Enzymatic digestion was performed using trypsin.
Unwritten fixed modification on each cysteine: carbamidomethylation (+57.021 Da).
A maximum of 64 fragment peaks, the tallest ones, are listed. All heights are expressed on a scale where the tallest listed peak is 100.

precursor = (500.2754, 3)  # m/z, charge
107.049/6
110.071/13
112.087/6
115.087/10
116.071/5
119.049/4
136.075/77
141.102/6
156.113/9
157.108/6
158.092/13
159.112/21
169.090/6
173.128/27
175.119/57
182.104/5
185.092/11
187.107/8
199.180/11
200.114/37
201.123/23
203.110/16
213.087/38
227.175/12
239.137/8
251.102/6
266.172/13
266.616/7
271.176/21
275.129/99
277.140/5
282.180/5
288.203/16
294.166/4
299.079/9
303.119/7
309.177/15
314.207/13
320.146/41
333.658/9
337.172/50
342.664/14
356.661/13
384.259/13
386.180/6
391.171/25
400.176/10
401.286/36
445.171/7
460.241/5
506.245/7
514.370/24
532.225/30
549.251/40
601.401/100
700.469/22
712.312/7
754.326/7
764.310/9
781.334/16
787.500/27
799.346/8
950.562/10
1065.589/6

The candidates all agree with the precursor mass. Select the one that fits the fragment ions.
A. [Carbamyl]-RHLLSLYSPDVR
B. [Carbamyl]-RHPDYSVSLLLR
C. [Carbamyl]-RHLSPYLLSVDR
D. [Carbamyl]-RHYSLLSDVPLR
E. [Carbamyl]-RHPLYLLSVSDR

B, peptide [Carbamyl]-RHPDYSVSLLLR. Matches among the b and y ions: 4 for A, 18 for B, 4 for C, 5 for D and 5 for E.

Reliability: 0.90
Fragment matches:
ion	m/z
immonium H	110.071
immonium R-NH3	112.087
immonium Y	136.075
y1-H2O	157.108
y1-NH3	158.092
internal-SV-CO	159.112
b2++	169.090
internal-SL-CO	173.128
y1	175.119
internal-PD-CO	185.092
internal-SV	187.107
internal-LL-CO	199.180
b1	200.114
internal-SL	201.123
internal-PD	213.087
internal-LL	227.175
internal-YS	251.102
b4-NH3++	266.616
y2-NH3	271.176
b4++	275.129
y2	288.203
a2	309.177
internal-SLL	314.207
b2-NH3	320.146
b2	337.172
b5++	356.661
y3-NH3	384.259
b6-H2O++	391.171
b6++	400.176
y3	401.286
y4	514.370
b4-NH3	532.225
b4	549.251
y5	601.401
y6	700.469
b5	712.312
b6-H2O	781.334
y7	787.500
b6	799.346
y8	950.562
y9	1065.589